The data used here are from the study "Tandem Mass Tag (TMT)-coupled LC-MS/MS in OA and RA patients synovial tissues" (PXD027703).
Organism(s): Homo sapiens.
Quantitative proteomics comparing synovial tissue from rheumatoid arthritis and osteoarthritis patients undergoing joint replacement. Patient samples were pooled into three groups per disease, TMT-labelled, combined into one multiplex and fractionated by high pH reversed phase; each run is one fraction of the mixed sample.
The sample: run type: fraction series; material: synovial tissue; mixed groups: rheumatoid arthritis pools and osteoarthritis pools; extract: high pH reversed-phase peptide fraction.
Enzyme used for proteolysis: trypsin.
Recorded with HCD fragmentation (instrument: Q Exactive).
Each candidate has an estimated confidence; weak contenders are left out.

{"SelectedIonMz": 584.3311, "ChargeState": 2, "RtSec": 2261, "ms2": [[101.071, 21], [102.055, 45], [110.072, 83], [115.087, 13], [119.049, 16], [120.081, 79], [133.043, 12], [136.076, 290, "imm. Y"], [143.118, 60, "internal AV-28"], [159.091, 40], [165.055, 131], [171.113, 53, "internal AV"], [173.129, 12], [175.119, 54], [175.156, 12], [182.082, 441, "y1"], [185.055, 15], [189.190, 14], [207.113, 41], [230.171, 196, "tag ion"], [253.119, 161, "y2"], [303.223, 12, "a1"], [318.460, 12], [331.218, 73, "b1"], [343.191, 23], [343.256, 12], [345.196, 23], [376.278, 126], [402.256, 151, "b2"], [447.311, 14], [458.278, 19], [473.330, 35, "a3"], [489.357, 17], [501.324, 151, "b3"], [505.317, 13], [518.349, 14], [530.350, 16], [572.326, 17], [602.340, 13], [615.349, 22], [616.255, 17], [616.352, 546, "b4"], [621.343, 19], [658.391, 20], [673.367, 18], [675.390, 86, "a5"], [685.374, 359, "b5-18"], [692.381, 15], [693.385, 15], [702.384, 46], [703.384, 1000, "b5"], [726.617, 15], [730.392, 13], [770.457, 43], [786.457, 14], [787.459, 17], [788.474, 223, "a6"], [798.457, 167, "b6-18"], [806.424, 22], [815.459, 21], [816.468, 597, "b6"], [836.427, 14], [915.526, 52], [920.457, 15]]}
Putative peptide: [TMT6plex]-TAVDSLVAY
Est. probability: 0.99
PTMs: a TMT 6/10/11-plex tag on the N-terminus
Formula: C50[13C]4H87N10[15N]O17
Calculated mass: 1166.6386 Da
Mass error: +7.7 ppm
Share of listed intensity explained: 78%
Bonds covered: 8 of 8
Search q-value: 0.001
Observed mass: 1166.648 Da
Residues the ladder does not order: none